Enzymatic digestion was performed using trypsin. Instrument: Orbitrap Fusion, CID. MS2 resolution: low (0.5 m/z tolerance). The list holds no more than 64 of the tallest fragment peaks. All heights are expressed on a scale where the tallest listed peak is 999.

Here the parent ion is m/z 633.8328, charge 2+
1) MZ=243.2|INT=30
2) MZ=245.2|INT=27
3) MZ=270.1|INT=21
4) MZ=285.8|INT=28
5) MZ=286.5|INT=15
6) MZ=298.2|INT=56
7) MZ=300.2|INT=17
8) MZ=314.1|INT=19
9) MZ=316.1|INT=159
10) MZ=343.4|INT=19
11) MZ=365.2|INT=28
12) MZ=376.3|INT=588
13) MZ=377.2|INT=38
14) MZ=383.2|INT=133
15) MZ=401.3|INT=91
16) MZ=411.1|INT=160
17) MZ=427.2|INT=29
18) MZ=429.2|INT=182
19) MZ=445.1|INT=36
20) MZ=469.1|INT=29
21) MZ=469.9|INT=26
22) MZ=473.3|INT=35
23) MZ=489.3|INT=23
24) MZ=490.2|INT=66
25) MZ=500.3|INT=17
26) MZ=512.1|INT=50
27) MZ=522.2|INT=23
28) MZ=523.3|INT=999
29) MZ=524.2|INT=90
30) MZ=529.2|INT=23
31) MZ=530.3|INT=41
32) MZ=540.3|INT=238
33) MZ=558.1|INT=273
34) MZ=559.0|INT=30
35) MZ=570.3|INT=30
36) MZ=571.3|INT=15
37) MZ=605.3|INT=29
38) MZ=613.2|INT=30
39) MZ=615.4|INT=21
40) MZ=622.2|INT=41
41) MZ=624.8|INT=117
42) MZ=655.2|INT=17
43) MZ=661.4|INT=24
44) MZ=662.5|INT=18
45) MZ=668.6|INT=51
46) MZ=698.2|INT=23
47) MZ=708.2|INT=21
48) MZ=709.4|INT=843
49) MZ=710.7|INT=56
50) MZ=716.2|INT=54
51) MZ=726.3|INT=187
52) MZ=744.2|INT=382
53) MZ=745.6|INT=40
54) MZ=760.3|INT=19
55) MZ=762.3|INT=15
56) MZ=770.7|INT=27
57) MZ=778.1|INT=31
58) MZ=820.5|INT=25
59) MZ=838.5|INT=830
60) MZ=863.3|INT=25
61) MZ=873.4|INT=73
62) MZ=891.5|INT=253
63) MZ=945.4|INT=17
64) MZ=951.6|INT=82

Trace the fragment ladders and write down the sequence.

The precursor has m/z 633.8328 and charge 2+, which gives a neutral mass of 1265.651 Da.

y series read C-terminus first; origin at water plus a proton (19.018):
y1 376.3: +357.3 = K(+229.16)
y2 523.3: +147.0 = F
y3 709.4: +186.1 = W
y4 838.5: +129.1 = E
y5 951.6: +113.1 = L/I
From the last y ion up to MH+: 315.1 = a gap (could be E + W, in either order)

Start at 1.007 (a proton) and follow the b series from the N-terminus:
b2 245.2: +244.2 = a gap (could be D + E, or F + P, or L/I + M, or M(+15.99) + P, in either order)
b3 316.1: +70.9 = A
b4 429.2: +113.1 = L/I
b5 558.1: +128.9 = E
b6 744.2: +186.1 = W
b7 891.5: +147.3 = F
Taking water and the last b ion from MH+ leaves 357.1 = K(+229.16)

Reading, N- to C-terminus: <gap 244.2>ALEWFK[+229.1629] (unresolved stretches are given as masses). I and L are not distinguished.

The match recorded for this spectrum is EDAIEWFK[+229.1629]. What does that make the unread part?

- ED: calculated 244.070, observed 244.2
The whole peptide comes to 1265.649 Da, against 1265.651 measured.

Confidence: 0.99
Labelled peaks: b2 (245.2), b3-H2O (298.2), b3 (316.1), y1 (376.3), y1 isotope (377.2), a4 (401.3), b4-H2O (411.1), b4 (429.2), y2 (523.3), y2 isotope (524.2), a5 (530.3), b5-H2O (540.3), b5 (558.1), b5 isotope (559.0), precursor-H2O^2 (624.8), y3 (709.4), b6-H2O (726.3), b6 (744.2), y4-H2O (820.5), y4 (838.5), b7-H2O (873.4), b7 (891.5), y5 (951.6)